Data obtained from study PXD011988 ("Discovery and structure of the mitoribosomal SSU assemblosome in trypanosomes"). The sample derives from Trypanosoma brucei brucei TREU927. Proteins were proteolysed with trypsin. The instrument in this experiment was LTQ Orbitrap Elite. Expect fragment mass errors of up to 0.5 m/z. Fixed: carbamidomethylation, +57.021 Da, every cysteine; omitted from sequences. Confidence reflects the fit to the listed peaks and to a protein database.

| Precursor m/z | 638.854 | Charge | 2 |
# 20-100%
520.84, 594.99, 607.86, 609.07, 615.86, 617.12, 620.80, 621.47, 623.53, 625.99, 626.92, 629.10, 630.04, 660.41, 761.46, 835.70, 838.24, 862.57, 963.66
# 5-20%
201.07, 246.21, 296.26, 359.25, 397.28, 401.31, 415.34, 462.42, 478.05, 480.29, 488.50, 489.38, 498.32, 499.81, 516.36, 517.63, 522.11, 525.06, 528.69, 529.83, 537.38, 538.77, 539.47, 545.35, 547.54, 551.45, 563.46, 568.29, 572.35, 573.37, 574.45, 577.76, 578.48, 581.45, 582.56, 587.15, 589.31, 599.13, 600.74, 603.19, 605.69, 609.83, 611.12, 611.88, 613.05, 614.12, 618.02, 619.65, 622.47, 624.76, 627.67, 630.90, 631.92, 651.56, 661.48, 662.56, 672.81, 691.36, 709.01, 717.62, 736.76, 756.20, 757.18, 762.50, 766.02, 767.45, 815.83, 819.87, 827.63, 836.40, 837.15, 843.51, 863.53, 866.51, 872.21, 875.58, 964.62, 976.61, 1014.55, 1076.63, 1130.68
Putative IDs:
- ISITTTDGEIVK | 99%
Modifications: none | Elemental formula: C55H97N13O21 | Backbone bonds with an ion: 9 of 11 | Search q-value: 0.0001 | Source protein: Uncharacterized protein (TB927.1.1200, Q4GZ99) | Taxon: Trypanosoma brucei | Neutral mass: 1275.693 Da | Stretches of unproven order: I1-S2, G8-E9
Peaks accounted for:
m/z 201.07: b2
m/z 246.21: y2
m/z 296.26: b3-18
m/z 359.25: y3
m/z 397.28: b4-18
m/z 415.34: b4
m/z 498.32: b5-18
m/z 516.36: b5
m/z 545.35: y5
m/z 630.04: precursor-18(2+)
m/z 660.41: y6
m/z 661.48: y6 isotope
m/z 761.46: y7
m/z 762.50: y7 isotope
m/z 862.57: y8
m/z 863.53: y8 isotope
m/z 963.66: y9
m/z 964.62: y9 isotope
m/z 1076.63: y10
m/z 1130.68: b11